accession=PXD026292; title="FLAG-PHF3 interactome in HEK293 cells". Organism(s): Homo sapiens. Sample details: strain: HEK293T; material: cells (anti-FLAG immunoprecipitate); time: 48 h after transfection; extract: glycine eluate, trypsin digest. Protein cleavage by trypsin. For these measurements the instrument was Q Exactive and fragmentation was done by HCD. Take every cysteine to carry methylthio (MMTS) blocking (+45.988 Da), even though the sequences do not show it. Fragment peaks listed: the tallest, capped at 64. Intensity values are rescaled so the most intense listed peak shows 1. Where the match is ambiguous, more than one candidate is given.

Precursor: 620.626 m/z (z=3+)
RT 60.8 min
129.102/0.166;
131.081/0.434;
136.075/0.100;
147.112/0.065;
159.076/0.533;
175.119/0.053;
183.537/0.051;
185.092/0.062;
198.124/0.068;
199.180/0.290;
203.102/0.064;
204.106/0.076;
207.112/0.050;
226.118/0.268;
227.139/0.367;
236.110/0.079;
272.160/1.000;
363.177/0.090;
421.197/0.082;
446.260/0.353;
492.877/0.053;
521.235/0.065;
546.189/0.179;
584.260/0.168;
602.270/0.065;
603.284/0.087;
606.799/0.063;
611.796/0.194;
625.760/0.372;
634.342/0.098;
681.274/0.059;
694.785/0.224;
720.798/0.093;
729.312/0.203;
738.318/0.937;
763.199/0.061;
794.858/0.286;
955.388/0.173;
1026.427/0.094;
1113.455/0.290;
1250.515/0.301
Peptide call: SALIPQHSAGCDSTPTTK - 0.99
Modified residues: only the fixed ones
Theoretical neutral mass: 1858.8553 Da
Bonds covered: 10 of 17
From protein: Transcription initiation factor TFIID subunit 2 (TAF2, Q6P1X5)
Protein positions: 1083-1100
Residues the ladder does not order: S1-A2, P5-Q6, G10-D12, S13-T14, P15-T17
Fragment matches:
129.102/0.166 = y1-H2O+;
131.081/0.434 = a2+;
136.075/0.100 = unknown;
147.112/0.065 = y1+;
159.076/0.533 = b2+;
175.119/0.053 = unknown;
183.537/0.051 = unknown;
185.092/0.062 = int(TT-H2O);
198.124/0.068 = int(PQ-CO);
199.180/0.290 = unknown;
203.102/0.064 = int(TT);
204.106/0.076 = unknown;
207.112/0.050 = unknown;
226.118/0.268 = int(PQ);
227.139/0.367 = unknown;
236.110/0.079 = unknown;
272.160/1.000 = b3+;
363.177/0.090 = int(PQH);
421.197/0.082 = unknown;
446.260/0.353 = y4+;
492.877/0.053 = unknown;
521.235/0.065 = unknown;
546.189/0.179 = unknown;
584.260/0.168 = unknown;
602.270/0.065 = unknown;
603.284/0.087 = unknown;
606.799/0.063 = unknown;
611.796/0.194 = unknown;
625.760/0.372 = y12++;
634.342/0.098 = y6+;
681.274/0.059 = y13-NH3++;
694.785/0.224 = unknown;
720.798/0.093 = unknown;
729.312/0.203 = y14-H2O++;
738.318/0.937 = y14++;
763.199/0.061 = unknown;
794.858/0.286 = y15++;
955.388/0.173 = y9+;
1026.427/0.094 = y10+;
1113.455/0.290 = y11+;
1250.515/0.301 = y12+